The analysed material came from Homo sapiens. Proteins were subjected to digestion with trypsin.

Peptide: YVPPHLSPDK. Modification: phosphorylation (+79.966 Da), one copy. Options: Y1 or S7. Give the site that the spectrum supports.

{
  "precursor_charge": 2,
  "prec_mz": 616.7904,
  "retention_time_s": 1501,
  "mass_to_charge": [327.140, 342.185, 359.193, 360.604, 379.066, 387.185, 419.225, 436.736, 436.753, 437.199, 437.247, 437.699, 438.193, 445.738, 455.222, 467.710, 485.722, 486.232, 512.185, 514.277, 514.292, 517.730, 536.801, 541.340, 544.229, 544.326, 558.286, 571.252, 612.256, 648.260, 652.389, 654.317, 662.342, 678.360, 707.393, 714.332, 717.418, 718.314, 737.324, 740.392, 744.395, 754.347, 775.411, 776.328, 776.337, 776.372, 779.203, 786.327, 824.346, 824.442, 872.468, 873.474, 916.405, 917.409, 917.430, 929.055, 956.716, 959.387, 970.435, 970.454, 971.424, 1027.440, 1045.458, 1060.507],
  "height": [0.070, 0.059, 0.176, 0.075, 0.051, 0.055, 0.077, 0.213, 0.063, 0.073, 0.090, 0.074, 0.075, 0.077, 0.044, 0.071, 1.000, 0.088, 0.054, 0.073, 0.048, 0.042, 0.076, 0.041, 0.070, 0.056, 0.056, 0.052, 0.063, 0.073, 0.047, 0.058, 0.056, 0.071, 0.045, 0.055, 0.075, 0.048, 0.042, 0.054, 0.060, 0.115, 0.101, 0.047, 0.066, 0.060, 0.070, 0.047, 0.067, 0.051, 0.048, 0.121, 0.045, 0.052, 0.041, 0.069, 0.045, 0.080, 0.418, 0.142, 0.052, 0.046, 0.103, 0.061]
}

The site of modification is S7; the peptide is YVPPHLS[Phospho]PDK. The ions y7++ at 437.199, y8++ at 485.722 and y8 at 970.435 fit S7 and not Y1.

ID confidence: near certain
Ions assigned: 342.185 -> b3-H2O, 359.193 -> y3, 436.736 -> y8-H3PO4++, 437.199 -> y7++, 437.699 -> b7++, 485.722 -> y8++, 486.232 -> b8++, 612.256 -> internal PPHLS[Phospho], 678.360 -> y6-H3PO4, 707.393 -> b6, 775.411 -> y7-H3PO4, 776.337 -> y6, 872.468 -> y8-H3PO4, 873.474 -> b8-H3PO4, 970.435 -> y8, 971.424 -> b8